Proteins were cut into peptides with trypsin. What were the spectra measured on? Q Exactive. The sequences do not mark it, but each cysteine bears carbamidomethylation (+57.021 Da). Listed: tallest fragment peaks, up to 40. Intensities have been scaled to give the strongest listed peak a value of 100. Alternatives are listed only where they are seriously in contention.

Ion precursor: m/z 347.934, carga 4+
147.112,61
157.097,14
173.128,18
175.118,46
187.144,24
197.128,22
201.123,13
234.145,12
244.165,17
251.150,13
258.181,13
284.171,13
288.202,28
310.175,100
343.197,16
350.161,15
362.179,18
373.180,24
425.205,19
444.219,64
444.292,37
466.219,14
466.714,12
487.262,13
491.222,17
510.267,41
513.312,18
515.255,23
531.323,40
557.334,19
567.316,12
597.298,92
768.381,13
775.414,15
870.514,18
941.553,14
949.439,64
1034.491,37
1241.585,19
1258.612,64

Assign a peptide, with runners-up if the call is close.
- LQLHESQKDYK: confident, 99%

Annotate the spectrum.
[(147.11, "y1"), (310.18, "y2"), (425.21, "y3"), (768.38, "y6"), (1034.49, "y8"), (1258.61, "y10-NH3")]

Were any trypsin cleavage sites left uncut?
1 in total, after K8.